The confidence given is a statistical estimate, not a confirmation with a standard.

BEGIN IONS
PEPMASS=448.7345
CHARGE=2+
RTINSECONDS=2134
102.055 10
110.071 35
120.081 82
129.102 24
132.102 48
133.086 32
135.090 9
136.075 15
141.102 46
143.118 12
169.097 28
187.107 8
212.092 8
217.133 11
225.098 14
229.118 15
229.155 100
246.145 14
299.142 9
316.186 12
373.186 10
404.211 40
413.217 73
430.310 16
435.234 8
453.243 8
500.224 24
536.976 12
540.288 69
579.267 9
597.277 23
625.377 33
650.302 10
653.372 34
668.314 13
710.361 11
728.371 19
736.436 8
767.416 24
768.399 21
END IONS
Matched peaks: immonium H 110.071, immonium F 120.081, y1 132.102, a2 141.102, b2 169.097, internal HS 225.098, y2 229.155, y3 316.186, internal PFQ 373.186, y7-H2O^2 404.211, y7^2 413.217, y4-H2O 435.234, y4 453.243, internal FQHS 500.224, internal PFQHS 597.277, b6-H2O 650.302, b6 668.314, y6-H2O 710.361, y6 728.371
Likeliest peptide: APFQHSPL
Assignment confidence: 99%
PTMs: none
Molecular formula: C42H61N11O11
Theoretical neutral mass: 895.4552 Da
Error: -0.8 ppm
Matched intensity: 61%
Backbone bonds with an ion: 6 of 7
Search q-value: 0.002
Source protein: Germinal-center associated nuclear protein (MCM3AP, O60318)
Protein positions: 533-540
Taxon: Homo sapiens
Measured neutral mass: 895.454 Da
Order taken from the database: F3-Q4

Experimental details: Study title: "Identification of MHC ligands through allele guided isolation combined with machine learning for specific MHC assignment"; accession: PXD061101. The sample was obtained from Homo sapiens. Conditions of this sample: strain: LP-1; material: cell line MHC class I immunopeptides; extract: 50% acetonitrile C18 elution. These peptides were analyzed without prior protease digestion. Fragment spectra were generated by HCD and measured on Q Exactive.